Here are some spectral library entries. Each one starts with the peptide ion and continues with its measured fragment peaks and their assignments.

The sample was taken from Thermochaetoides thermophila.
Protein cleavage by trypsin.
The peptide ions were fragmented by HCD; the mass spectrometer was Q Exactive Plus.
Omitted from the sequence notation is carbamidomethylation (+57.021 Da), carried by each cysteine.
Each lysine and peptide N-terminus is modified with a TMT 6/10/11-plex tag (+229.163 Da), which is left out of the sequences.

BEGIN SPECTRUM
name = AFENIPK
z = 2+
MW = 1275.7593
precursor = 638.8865
m/z	интенсивность	отнесение
110.071	7
133.043	7
173.470	11
201.086	8
230.170	69	tag ion
248.180	13
273.211	9	a1
301.206	26	b1
341.145	9
361.213	8
370.217	11
376.274	55	y1
393.220	12
447.311	36
448.274	11	b2
473.327	100	y2
501.283	13
507.314	7
515.301	16
515.339	9
530.349	33
545.348	10
562.354	31
577.308	15
577.354	7
586.338	29
589.388	8
594.347	34
602.370	10
620.396	13
629.880	7	p-H2O++
630.370	15	p-NH3++
643.432	18
657.375	24
658.393	8
661.423	18
691.360	52	b4
700.453	11	y4
701.357	9
707.435	10
716.413	20
730.390	15
750.398	11
772.391	10
774.474	8
776.448	21	a5
785.434	37
804.444	49	b5
829.496	12	y5
848.450	8
876.443	22
904.504	9
914.476	20
946.467	14
947.480	16
976.574	14
1001.560	9
1047.605	12
1076.521	38
1118.647	9
1119.643	28
1120.649	38
1122.650	50
1207.563	10
END SPECTRUM
Match probability: 99%

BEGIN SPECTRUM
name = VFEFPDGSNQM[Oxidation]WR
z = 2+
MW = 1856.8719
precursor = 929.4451
m/z	интенсивность	отнесение
110.071	3
120.081	5	immonium F
136.075	4
143.117	9
159.091	4	immonium W
173.462	6
173.471	8
175.119	7	y1
188.139	3
230.170	33	tag ion
248.180	9
272.171	2
299.170	12
301.242	11	a1
329.238	19	b1
343.253	2
344.171	3	y2-NH3
361.198	2	y2
376.275	8
412.254	4
476.306	8	b2
477.324	3
483.290	4
549.818	5
577.355	4	a3
605.348	23	b3
608.362	3
611.817	3
612.335	3
660.300	4
668.364	2
694.833	3
724.422	6	a4
724.901	3
752.416	15	b4
808.478	3
830.388	25	y7-CH4SO
831.951	4
844.418	2
854.916	5
888.433	4
889.464	3
894.387	7	y7
896.935	4
897.442	100	p-CH4SO++
920.435	2	p-H2O++
920.937	3	p-H2O++ isotope
921.927	4
964.497	15	b6
1010.570	4
1042.468	17	y9-CH4SO
1098.642	5
1106.463	4	y9
1108.551	2	b8
1125.594	2
1146.673	14
1189.534	8	y10-CH4SO
1222.594	3	b9
1253.535	2	y10
1318.572	5	y11-CH4SO
1350.650	3	b10
1465.644	11	y12-CH4SO
1636.751	3
1639.754	3
END SPECTRUM
Match probability: 99%

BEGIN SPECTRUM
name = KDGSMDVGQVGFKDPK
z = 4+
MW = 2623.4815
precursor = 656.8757
m/z	интенсивность	отнесение
173.467	14
230.170	28	tag ion
248.180	24
351.730	19	b2++
365.202	6
373.234	8
376.275	23	y1
376.723	17
415.778	11
429.775	10
473.327	75	y2
489.359	6
491.773	7
500.778	9
505.316	8
511.307	11
546.791	43	b6++
562.338	33
568.319	11
568.820	100
575.355	12	y6++
596.324	8	b7++
618.354	43
621.054	22
624.835	10	b8++
651.041	18
652.621	10	p-NH3++++
652.873	18	p-NH3++++ isotope
653.873	38
663.386	45
677.382	9	internal-GFKD
688.862	18	b9++
704.397	7
717.417	11
717.724	7
717.930	9
718.059	54	b14+++
729.398	14	b10-H2O++
734.423	36
738.397	10	b10++
752.440	69
766.970	11
776.449	6
799.115	7
800.435	20
822.790	13
823.125	43
833.492	11
858.544	6
861.474	8
899.498	7
906.006	7
906.503	15
948.518	10
961.531	7
962.019	12	y14++
962.523	15	y14++ isotope
966.571	10
982.538	18
998.022	6
998.521	13
1000.547	13
1076.583	11	b14++
1136.636	11
END SPECTRUM
Match probability: 99%

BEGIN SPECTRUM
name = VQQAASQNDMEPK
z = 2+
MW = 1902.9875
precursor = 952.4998
m/z	интенсивность	отнесение
105.833	6
105.837	3
105.888	6
173.465	23
173.475	3
175.118	3
230.170	41	tag ion
248.180	3
301.242	10	a1
329.237	19	b1
376.275	8	y1
429.301	4	a2
457.295	20	b2
472.325	6
473.327	100	y2
517.316	5
554.274	3
557.359	5	a3
584.359	6	y3-H2O
585.355	23	b3
602.370	9	y3
616.315	5
628.398	4	a4
656.390	19	b4
727.430	19	b5
733.410	26	y4
814.462	11	b6
828.395	11
848.435	7	y5
856.392	3
929.996	3
934.450	4
934.966	4
942.522	10	b7
942.992	4
943.492	14	p-H2O++
943.988	34	p-NH3++
962.479	8	y6
1038.535	4
1056.565	5	b8
1090.538	3	y7
1137.628	4
1171.586	35	b9
1177.568	16	y8
1231.574	3	y9-NH3
1248.603	10	y9
1255.072	3
1290.795	3
1302.634	11	b10
1319.643	9	y10
1403.673	8	a11
1414.637	5	b11-NH3
1431.670	36	b11
1447.698	5	y11
1547.744	3
1558.729	4	y12-NH3
1575.753	6	y12
1675.818	3
1729.834	3
1732.851	3
1745.871	3
1746.852	9
1748.865	11
1750.849	3
END SPECTRUM
Match probability: 99%

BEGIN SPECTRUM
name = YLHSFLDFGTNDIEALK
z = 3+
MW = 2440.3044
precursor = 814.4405
m/z	интенсивность	отнесение
110.071	5	immonium H
120.080	11	immonium F
173.467	16
230.077	4	internal-ND
230.169	18	tag ion
235.107	5	internal-SF
322.191	17	b3++
331.123	5	internal-TND
351.709	7
356.702	24	b4-H2O++
365.707	37	b4++
370.135	4
376.186	4	internal-FLD
376.275	53	y1
388.145	6	internal-GTND
393.232	9	b1
416.239	6
425.243	14
430.236	17	b5-H2O++
439.241	26	b5++
481.785	7
489.358	40	y2
495.783	16	b6++
506.316	21	b2
535.213	6
544.291	9	b7-H2O++
552.796	4
553.296	100	b7++
560.395	64	y3
612.833	12
615.380	6	a3
626.831	9	b8++
643.375	32	b3
655.342	25	b9++
671.427	14	y4-H2O
688.436	5
689.438	92	y4
696.860	12	b10-H2O++
699.422	6
705.866	4	b10++
706.368	4	b10++ isotope
712.398	5	b4-H2O
730.407	21	b4
762.886	5	b11++
802.522	31	y5
802.881	5
811.396	11	b12-H2O++
811.891	16	b12-NH3++
820.399	38	b12++
849.479	7	a5
859.470	6	b5-H2O
877.476	19	b5
917.549	25	y6
990.558	18	b6
1014.574	4	y7-NH3
1031.593	19	y7
1105.586	41	b7
1132.635	10	y8
1172.646	4
1189.658	16	y9
1252.655	8	b8
1309.673	4	b9
1336.731	5	y10
1451.758	4	y11
END SPECTRUM
Match probability: 99%

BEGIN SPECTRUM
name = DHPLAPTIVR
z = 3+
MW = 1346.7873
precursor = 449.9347
m/z	интенсивность	отнесение
110.071	5	immonium H
120.081	1
158.092	2	y1-NH3
171.112	2	internal-PT-CO
173.471	3
175.119	14	y1
181.097	2	internal-PT-H2O
183.149	21	internal-PL-CO
193.097	9
199.107	4	internal-PT
211.144	10	internal-PL
227.634	10
230.170	7	tag ion
241.631	8	b2++
247.196	1
248.180	6
257.160	3	y2-NH3
270.144	2	internal-APT
273.212	2
274.187	2	y2
282.180	4	internal-PLA
290.157	6	b3++
293.189	7	y5++
294.180	3	internal-PTI-H2O
295.142	2
312.191	4	internal-PTI
323.697	1
332.200	2
332.702	34
340.164	3
344.193	1
345.196	31	b1
346.699	5	b4++
364.191	3
370.244	2	y3-NH3
376.274	4
382.218	3	b5++
387.270	5	y3
411.260	2	internal-PTIV
433.296	5
438.266	2
454.260	24	a2
464.245	3	b2-H2O
481.252	5
482.255	100	b2
488.318	12	y4
498.300	1
532.364	8
541.344	2
567.360	3	y5-H2O
568.343	5	y5-NH3
579.306	2	b3
585.371	57	y5
638.399	2	y6-H2O
639.382	3	y6-NH3
656.408	44	y6
664.396	3	a4
679.433	4
692.392	5	b4
735.435	1	a5
743.457	1
763.429	3	b5
769.492	15	y7
866.544	4	y8
END SPECTRUM
Match probability: 99%